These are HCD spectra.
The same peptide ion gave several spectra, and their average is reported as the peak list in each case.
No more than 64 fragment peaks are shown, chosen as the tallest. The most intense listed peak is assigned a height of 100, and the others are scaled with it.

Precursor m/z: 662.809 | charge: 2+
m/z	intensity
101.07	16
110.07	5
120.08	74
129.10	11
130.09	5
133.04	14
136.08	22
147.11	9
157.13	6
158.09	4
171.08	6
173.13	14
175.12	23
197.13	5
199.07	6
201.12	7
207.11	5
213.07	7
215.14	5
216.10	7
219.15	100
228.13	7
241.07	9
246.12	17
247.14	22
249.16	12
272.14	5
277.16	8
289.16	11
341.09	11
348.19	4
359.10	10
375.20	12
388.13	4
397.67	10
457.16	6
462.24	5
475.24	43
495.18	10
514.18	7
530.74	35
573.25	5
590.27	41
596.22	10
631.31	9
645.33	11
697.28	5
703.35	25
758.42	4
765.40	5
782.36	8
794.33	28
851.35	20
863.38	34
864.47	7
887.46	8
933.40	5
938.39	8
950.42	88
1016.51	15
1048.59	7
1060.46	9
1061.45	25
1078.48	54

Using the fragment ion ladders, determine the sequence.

The precursor ion at m/z 662.809 carries charge 2+, so its neutral mass is 1323.603 Da.

y-ion ladder, read starting at the C-terminus, from H2O plus a proton (19.018):
y1 175.12: +156.10 = R
y2 289.16: +114.04 = N
y3 475.24: +186.08 = W
y4 590.27: +115.03 = D
y5 703.35: +113.08 = L/I
y? 863.38: +160.03 = a gap that fits C + G (order open)
y? 950.42: +87.04 = S
y? 1078.48: +128.06 = Q
From the end of the y ladder to the whole peptide (MH+): 246.13 = a gap that fits F + V (order open)

Reading the b ions from the N-terminus, with a proton (1.007) as the start:
b2 247.14: +246.13 = a gap that fits F + V (order open)
b3 375.20: +128.06 = Q
b4 462.24: +87.04 = S

Combined: <246.13>QS<160.03>LDWNR. These steps give only the mass of each gap. L = Leu or Ile.

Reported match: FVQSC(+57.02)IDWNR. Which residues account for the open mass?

246.13: FV, 246.137 by calculation
160.03: C(+57.02), 160.031 by calculation
Total: 1323.603 Da calculated, 1323.603 Da from the precursor.

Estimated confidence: 0.99
Fragment assignments: y1 = 175.12, y2 = 289.16, y3 = 475.24, y4 = 590.27, y5 = 703.35, y6 = 863.38, y7 = 950.42, y8 = 1078.48, b2 = 247.14, b3 = 375.20, b4 = 462.24, y1-NH3 = 158.09, y2-NH3 = 272.14, y4-NH3 = 573.25, y7-NH3 = 933.40, y8-H2O = 1060.46, y8-NH3 = 1061.45, y8-H2O 2+ = 530.74, a2 = 219.15, internal QS = 216.10, internal VQ = 228.13, Imm-Q = 101.07, Imm-F = 120.08, Imm-C(cam) = 133.04